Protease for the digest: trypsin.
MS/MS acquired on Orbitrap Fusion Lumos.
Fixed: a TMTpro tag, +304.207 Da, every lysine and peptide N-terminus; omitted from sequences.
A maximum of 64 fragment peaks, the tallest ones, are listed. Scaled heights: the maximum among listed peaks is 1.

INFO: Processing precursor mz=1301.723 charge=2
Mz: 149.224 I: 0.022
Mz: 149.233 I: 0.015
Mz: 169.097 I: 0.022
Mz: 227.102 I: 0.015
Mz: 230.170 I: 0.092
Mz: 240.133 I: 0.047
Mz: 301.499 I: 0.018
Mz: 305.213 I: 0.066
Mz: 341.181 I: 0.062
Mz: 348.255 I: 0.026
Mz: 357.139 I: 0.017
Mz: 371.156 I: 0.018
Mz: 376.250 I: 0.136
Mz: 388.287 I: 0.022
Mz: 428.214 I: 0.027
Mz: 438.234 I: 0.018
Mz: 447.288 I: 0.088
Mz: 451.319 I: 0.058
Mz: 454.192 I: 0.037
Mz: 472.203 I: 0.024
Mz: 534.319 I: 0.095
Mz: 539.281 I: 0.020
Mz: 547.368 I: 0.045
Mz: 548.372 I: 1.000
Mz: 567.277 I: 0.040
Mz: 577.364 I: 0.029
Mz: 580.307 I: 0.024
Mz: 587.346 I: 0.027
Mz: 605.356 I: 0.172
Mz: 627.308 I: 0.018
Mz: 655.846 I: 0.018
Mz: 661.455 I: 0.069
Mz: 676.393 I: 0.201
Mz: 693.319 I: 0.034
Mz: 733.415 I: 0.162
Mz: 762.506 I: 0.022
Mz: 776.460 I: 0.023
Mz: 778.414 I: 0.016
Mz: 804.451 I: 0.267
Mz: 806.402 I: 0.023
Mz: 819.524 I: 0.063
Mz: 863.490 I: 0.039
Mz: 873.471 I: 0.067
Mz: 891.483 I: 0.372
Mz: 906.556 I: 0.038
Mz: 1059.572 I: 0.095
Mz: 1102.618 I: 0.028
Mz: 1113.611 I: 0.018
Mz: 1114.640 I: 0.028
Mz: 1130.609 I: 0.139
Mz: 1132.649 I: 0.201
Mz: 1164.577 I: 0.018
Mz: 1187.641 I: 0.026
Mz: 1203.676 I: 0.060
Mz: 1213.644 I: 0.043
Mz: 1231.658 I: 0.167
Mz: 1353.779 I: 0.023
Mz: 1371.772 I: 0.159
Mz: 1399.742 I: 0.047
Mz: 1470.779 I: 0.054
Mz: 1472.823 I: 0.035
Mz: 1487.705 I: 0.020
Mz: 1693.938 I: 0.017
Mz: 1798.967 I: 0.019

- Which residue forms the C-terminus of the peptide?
  The residue is lysine (K).

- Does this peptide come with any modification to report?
  Nope.

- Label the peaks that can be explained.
  169.10 (internal-PA); 227.10 (internal-PE); 240.13 (internal-PAA); 305.21 (intact tag); 341.18 (internal-PAAT); 348.26 (a1); 371.16 (internal-PESG); 376.25 (b1); 438.23 (internal-PAATP); 447.29 (b2); 451.32 (y1); 472.20 (internal-PESGT); 534.32 (b3); 548.37 (y2); 577.36 (a4); 587.35 (b4-H2O); 605.36 (b4); 661.46 (y3); 676.39 (b5); 733.42 (b6); 762.51 (y4); 776.46 (a7); 804.45 (b7); 819.52 (y5); 863.49 (a8); 873.47 (b8-H2O); 891.48 (b8); 906.56 (y6); 1059.57 (b10); 1102.62 (a11); 1114.64 (y8-H2O); 1130.61 (b11); 1132.65 (y8); 1203.68 (y9); 1213.64 (b12-H2O); 1231.66 (b12); 1371.77 (y11); 1399.74 (b14); 1470.78 (b15); 1472.82 (y12); 1693.94 (y15-H2O); 1798.97 (y16)

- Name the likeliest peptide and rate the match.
  - AASAAGASPAATPAAPESGTIPK [99%]

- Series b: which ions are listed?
  b1, b2, b3, b4, b5, b6, b7, b8, b10, b11, b12, b14 and b15.